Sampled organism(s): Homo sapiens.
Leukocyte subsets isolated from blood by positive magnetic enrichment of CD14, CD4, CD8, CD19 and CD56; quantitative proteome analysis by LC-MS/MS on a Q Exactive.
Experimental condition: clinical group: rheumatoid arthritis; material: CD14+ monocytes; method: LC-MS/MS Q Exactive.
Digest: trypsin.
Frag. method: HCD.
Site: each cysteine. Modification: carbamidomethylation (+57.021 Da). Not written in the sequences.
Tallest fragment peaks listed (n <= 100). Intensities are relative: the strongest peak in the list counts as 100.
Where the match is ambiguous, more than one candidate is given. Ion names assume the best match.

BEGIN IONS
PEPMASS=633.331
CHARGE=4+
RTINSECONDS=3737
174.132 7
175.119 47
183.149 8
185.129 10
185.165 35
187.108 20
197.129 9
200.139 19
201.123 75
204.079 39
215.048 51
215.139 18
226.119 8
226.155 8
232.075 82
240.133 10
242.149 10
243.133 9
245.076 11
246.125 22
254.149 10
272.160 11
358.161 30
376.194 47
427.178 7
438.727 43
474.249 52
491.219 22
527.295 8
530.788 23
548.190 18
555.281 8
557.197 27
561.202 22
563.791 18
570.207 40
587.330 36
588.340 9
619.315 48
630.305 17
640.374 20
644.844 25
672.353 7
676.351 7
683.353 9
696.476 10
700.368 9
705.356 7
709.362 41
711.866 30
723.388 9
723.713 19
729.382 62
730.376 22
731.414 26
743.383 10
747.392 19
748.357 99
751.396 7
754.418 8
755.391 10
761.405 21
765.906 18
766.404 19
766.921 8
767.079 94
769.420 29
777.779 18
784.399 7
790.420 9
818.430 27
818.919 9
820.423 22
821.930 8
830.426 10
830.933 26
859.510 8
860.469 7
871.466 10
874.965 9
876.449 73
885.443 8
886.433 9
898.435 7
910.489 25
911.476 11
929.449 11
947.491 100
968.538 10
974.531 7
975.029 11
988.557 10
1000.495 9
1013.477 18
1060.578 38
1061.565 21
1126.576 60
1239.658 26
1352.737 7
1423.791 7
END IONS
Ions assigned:
y1 175.119
y3 376.194
y4 491.219
y5 619.315
y6 748.357
y7 876.449
y7 2+ 438.727
y8 947.491
y8 2+ 474.249
y9 1060.578
y9 2+ 530.788
y10 2+ 587.330
y11 2+ 644.844
y12 2+ 709.362
y13 2+ 765.906
y14 2+ 830.426
y18 3+ 729.382
y19 3+ 767.079
y20 3+ 820.423
b2 232.075
b5 630.305
b6 743.383
b8 1000.495
y12-H2O 2+ 700.368
y15-H2O 2+ 885.443
b14-H2O 2+ 818.919
b19-NH3 2+ 1126.576
a2 204.079
int LA 185.129
int AK 200.139
int LE-CO 215.139
int IQ 242.149
int LE 243.133
int ED 245.076
int LED 358.161
int ERIQ 527.295
y13 2+ 13C 766.404
Candidate: ACLERIQELEDLLAKEKDNSR, 99%
Modified residues: only the fixed ones; Monoisotopic mass: 2529.2857 Da; Bond coverage: 18 of 20; Protein's organism: Homo sapiens; Order not fixed by the main ion series: E4-R5, N19-S20